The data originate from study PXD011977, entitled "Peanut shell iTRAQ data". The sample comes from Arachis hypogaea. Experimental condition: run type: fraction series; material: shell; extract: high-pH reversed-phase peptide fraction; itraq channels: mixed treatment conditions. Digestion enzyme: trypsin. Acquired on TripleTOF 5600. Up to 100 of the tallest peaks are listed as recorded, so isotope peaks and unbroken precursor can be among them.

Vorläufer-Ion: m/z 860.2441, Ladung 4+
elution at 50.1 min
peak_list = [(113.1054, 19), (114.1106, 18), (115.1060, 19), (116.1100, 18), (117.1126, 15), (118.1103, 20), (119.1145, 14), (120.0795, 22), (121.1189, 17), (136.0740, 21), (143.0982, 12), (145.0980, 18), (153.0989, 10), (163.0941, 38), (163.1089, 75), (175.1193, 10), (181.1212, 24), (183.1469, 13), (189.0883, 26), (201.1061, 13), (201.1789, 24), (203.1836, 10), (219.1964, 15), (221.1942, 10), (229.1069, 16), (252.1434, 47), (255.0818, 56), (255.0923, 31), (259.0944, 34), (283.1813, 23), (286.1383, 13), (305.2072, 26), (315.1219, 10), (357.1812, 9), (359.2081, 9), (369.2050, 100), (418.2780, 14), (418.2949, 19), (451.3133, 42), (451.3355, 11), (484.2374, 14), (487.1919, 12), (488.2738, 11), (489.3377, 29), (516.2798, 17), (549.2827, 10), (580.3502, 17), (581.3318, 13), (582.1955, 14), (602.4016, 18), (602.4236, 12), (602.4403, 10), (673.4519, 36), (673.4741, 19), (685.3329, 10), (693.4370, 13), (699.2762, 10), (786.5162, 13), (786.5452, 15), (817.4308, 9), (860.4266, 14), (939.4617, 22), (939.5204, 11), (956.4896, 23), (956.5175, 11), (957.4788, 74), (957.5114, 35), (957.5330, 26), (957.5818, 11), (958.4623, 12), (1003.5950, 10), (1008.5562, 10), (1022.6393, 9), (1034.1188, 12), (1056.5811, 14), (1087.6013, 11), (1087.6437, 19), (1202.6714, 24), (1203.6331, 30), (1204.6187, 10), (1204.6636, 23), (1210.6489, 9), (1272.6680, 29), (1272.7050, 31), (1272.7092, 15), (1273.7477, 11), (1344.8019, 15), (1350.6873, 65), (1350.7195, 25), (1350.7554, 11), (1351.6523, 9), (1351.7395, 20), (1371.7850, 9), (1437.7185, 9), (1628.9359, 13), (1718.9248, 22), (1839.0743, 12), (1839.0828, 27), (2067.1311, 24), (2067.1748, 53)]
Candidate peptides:
1. (itraq8)-LALALGDENAVPMPIAAAANEAFK(itraq8)K(itraq8)	0.99
Modifications: an iTRAQ 8-plex tag on the N-terminus, an iTRAQ 8-plex tag on K24 and an iTRAQ 8-plex tag on K25
Precursor error: -1.4 ppm
Bonds covered: 12 of 24
Neutral mass: 3436.947 Da
Residues the ladder does not order: G6-E8, N9-A10, P12-M13, P14-I15, N20-K24
Marked peaks: 113.1054 = reporter | 114.1106 = reporter | 115.1060 = reporter | 116.1100 = reporter | 117.1126 = reporter | 118.1103 = reporter | 119.1145 = reporter | 121.1189 = reporter | 418.2949 = b1 | 451.3133 = y1 | 489.3377 = b2 | 602.4236 = b3 | 673.4519 = b4 | 786.5452 = b5 | 1087.6437 = b8 | 1272.7092 = b10 | 1344.8019 = y6 | 1371.7850 = b11 | 1628.9359 = y10 | 1839.0828 = y12 | 2067.1748 = y14